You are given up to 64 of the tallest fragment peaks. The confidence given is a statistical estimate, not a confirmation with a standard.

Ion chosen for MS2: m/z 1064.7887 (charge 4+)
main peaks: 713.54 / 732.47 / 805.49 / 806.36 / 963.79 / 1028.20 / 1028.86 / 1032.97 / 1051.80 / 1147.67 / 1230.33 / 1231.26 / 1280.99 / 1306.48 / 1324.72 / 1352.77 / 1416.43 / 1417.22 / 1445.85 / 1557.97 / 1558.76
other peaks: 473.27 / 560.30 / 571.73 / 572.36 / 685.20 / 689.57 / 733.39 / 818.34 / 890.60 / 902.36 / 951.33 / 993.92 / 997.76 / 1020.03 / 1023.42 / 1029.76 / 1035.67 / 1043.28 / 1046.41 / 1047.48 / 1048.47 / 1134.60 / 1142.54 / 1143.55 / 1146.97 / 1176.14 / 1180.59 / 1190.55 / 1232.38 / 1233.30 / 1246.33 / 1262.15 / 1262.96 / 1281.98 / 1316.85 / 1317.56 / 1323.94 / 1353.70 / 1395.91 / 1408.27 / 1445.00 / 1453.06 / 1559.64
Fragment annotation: 473.27 y2 | 560.30 y3 | 689.57 y4 | 713.54 y11²⁺ | 732.47 b4 | 805.49 b12²⁺ | 818.34 y5 | 1046.41 y17²⁺ | 1134.60 b8 | 1142.54 y8 | 1143.55 y30³⁺ | 1230.33 y21²⁺ | 1280.99 y22²⁺ | 1316.85 b22²⁺ | 1352.77 b10 | 1353.70 b10 isotope | 1395.91 y24²⁺ | 1416.43 b24²⁺ | 1445.00 b25²⁺ | 1453.06 y25²⁺ | 1557.97 b27²⁺
Ranking:
1) [+229.1629]-YEPIPFSASMNE[+14.0157]STPTGITDHIAQGPEPNLEESPK[+229.1629] (confidence 0.75)

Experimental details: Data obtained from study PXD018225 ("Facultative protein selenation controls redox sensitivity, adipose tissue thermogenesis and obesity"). The sample material stems from Mus musculus. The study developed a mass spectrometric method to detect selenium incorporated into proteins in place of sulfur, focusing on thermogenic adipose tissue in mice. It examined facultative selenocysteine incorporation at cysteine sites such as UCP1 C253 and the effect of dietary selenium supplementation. Cleaved with trypsin. Recorded with CID fragmentation (instrument: LTQ Orbitrap Velos). Fragment tolerance: 0.5 m/z.